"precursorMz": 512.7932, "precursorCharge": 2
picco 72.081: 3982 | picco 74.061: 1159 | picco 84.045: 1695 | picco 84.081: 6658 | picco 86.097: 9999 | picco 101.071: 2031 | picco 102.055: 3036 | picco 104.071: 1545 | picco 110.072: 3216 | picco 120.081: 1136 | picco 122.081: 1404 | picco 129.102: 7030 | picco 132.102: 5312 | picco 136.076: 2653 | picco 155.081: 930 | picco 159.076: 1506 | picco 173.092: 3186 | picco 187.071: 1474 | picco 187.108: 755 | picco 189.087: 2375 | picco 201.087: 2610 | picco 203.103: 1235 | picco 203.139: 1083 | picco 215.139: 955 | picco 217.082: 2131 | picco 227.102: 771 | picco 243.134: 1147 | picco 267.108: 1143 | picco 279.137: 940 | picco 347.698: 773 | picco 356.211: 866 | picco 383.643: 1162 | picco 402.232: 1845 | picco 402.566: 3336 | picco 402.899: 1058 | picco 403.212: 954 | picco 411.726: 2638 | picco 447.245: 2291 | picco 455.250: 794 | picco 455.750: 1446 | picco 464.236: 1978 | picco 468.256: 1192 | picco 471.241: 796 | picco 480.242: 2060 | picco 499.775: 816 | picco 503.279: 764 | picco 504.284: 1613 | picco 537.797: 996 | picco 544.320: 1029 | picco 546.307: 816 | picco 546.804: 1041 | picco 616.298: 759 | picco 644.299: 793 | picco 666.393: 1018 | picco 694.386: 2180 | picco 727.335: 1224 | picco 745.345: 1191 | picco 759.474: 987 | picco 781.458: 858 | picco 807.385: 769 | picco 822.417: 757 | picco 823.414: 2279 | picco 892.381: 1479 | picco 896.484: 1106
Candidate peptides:
* KDVTLHQAL 99%
Mods: none; Formula: C45H77N13O14; Error: +0.5 ppm; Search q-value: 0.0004; Protein match: Ran guanine nucleotide release factor (RANGRF, Q9HD47); Neutral mass: 1023.572 Da; Residues the ladder does not order: V3-L5
Assigned peaks: imm V at 72.081 | imm T at 74.061 | imm Q-NH3 at 84.045 | imm K-NH3 at 84.081 | imm L/I at 86.097 | imm Q at 101.071 | imm H at 110.072 | y1+ at 132.102 | y2+ at 203.139 | b2-NH3+ at 227.102 | b6++ at 347.698 | b7-NH3++ at 403.212 | b7++ at 411.726 | b8++ at 447.245 | y4+ at 468.256 | precursor-NH3++ at 504.284 | a6+ at 666.393 | b6+ at 694.386 | y7+ at 781.458 | y8+ at 896.484

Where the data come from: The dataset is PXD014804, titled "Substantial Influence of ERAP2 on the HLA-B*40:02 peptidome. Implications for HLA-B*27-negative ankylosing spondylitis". Taxon: Homo sapiens. Sample details: strain: HMy2.C1R transfected with HLA-B*40:02; material: B lymphoblastoid cells; extract: HLA class I-bound peptides (W6/32 immunoaffinity, acid elution). Enzyme field: none; sample not digested. Instrument used: Q Exactive. Fragmentation used: HCD.